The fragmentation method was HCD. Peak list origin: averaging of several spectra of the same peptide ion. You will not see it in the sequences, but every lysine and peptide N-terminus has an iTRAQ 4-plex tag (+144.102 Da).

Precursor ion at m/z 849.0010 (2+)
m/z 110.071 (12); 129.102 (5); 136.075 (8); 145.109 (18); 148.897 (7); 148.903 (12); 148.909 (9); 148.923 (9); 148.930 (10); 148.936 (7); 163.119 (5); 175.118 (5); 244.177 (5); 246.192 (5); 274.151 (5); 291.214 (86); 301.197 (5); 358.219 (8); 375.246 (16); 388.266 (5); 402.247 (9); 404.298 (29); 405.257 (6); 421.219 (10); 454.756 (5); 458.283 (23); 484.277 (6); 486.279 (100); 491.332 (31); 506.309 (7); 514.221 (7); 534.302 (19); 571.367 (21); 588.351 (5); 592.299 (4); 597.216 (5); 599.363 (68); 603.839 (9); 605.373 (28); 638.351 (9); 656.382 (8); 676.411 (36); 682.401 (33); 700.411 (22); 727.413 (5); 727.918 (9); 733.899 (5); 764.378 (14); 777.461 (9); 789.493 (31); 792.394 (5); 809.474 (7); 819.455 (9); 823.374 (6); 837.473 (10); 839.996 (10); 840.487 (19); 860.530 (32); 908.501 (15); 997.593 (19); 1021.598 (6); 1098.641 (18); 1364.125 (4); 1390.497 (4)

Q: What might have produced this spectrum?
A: VNQITHALANSIK
P(correct): 99%
Also possible: -

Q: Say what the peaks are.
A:
291.214  y1
404.298  y2
491.332  y3
605.373  y4
676.411  y5
789.493  y6
860.530  y7
997.593  y8
1098.641  y9
727.413  y12^2
244.177  b1
358.219  b2
486.279  b3
599.363  b4
700.411  b5
837.473  b6
908.501  b7
454.756  b7^2
1021.598  b8
603.839  b10^2
588.351  y4-NH3
682.401  b5-H2O
819.455  b6-H2O
638.351  b11-H2O^2
458.283  a3
571.367  a4
809.474  a6
839.996  precursor-H2O^2
840.487  precursor-NH3^2
110.071  imm. H
145.109  intact tag